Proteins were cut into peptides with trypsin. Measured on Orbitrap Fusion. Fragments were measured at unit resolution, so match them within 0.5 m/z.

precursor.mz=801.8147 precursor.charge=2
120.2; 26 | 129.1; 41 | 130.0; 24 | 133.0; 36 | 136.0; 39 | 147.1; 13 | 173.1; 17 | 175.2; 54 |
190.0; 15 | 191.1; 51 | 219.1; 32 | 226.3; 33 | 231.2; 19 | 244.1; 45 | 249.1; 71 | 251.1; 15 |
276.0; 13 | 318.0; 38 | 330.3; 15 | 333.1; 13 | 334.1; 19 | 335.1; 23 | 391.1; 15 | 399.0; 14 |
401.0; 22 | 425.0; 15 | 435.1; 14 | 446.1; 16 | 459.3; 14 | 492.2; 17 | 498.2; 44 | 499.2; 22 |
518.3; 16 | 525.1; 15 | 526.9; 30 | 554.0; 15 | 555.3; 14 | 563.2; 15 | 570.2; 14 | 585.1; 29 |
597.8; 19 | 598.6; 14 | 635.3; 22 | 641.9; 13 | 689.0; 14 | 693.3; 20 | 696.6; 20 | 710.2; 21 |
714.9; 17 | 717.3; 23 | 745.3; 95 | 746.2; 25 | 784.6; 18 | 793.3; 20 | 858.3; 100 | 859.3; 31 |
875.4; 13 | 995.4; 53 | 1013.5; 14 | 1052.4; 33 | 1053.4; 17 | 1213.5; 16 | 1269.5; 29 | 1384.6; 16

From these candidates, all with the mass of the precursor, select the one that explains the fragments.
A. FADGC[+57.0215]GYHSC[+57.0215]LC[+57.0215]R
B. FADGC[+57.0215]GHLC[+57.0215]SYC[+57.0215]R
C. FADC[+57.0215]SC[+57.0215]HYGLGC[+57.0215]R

The answer is B. Count of matched b and y ions: 14 for A, 17 for B and 10 for C.

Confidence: very strong, 99%
Ion assignments: 175.2: y_1; 335.1: y_2; 498.2: y_3; 585.1: y_4; 858.3: y_6; 995.4: y_7; 1052.4: y_8; 526.9: y_8^2+; 1269.5: y_10; 1384.6: y_11; 219.1: b_2; 334.1: b_3; 391.1: b_4; 714.9: b_12^2+; 597.8: y_9-H2O^2+; 191.1: a_2; 717.3: a_7; 745.3: y_5 or b_7; 136.0: Y immonium; 859.3: y_6 isotope; 1053.4: y_8 isotope